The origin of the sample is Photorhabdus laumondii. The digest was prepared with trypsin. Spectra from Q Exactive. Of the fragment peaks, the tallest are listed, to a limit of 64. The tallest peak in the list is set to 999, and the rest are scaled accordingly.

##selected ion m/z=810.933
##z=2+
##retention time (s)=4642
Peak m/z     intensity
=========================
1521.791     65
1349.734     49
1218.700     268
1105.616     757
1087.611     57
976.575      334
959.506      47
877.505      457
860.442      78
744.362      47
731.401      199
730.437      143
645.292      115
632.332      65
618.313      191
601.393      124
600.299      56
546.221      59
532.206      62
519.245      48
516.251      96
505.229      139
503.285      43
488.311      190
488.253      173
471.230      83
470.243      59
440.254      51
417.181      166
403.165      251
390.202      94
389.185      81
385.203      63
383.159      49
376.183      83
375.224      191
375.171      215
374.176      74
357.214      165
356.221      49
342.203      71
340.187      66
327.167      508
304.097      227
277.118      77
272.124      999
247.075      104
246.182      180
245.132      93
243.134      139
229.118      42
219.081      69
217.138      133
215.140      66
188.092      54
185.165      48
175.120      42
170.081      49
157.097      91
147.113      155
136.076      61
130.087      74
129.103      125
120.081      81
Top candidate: VGDMIEVFEIIEVK - high
Elemental formula: C74H121N15O23S | Intensity explained: 78% | Bonds covered: 13 of 13 | Protein match: Translation initiation factor IF-2 (infB, Q7MYY7) | Species: Photorhabdus laumondii | Residues whose order the peaks leave open: none
Fragment matches: immonium F at 120.08, a2 at 129.10, y1-NH3 at 130.09, y1 at 147.11, b2 at 157.10, internal-IE-CO at 215.14, internal-MI-CO at 217.14, internal-DM-CO at 219.08, internal-EV at 229.12, internal-IE at 243.13, internal-MI at 245.13, y2 at 246.18, internal-DM at 247.08, b3 at 272.12, internal-FE at 277.12, internal-GDM at 304.10, internal-IEV at 342.20, internal-EII at 356.22, y3-H2O at 357.21, internal-MIE at 374.18, a4 at 375.17, y3 at 375.22, internal-EVF at 376.18, internal-FEI at 390.20, b4 at 403.17, internal-GDMI at 417.18, a5 at 488.25, y4 at 488.31, internal-FEII at 503.29, internal-EVFE at 505.23, b5 at 516.25, y5 at 601.39, b6 at 645.29, y6 at 730.44, b7 at 744.36, y7 at 877.51, y8 at 976.58, y9-H2O at 1087.61, y9 at 1105.62, y10 at 1218.70, y11 at 1349.73, y13 at 1521.79